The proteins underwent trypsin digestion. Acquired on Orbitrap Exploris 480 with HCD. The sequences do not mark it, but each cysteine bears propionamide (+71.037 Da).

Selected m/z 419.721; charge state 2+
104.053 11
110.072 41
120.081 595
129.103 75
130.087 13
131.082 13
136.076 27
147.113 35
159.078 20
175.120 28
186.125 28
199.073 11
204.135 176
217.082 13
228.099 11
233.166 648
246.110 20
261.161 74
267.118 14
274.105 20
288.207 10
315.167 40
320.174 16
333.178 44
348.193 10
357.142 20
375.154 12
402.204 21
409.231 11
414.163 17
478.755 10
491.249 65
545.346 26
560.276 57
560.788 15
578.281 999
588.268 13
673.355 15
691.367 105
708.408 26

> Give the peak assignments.
147.113 = y1, 204.135 = y2, 333.178 = y3, 491.249 = y5, 578.281 = y6, 691.367 = y7, 261.161 = b2, 348.193 = b3, 129.103 = y1-H2O, 130.087 = y1-NH3, 186.125 = y2-H2O, 315.167 = y3-H2O, 402.204 = y4-H2O, 560.276 = y6-H2O, 673.355 = y7-H2O, 233.166 = a2, 131.082 = internal-SA-CO, 159.078 = internal-SA, 199.073 = internal-SE-H2O, 217.082 = internal-SE, 228.099 = internal-SAS-H2O, 246.110 = internal-SAS, 274.105 = internal-SEG, 375.154 = internal-SASE, 120.081 = imm. F

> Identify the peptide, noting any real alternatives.
FISASEGK [very high, 99%]

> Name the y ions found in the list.
y1, y2, y3, y5, y6 and y7.

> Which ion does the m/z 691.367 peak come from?
The signal at m/z 691.367 is annotated y7: the last 7 residues (ISASEGK), charge 1+.

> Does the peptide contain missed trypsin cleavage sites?
The peptide contains none.

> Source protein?
Hydrogenase iron-sulfur subunit (GFC01_04345, A0A6N7IND7, Desulfofundulus thermobenzoicus), residues 107 to 114; it is shared, with other genes numbering 1.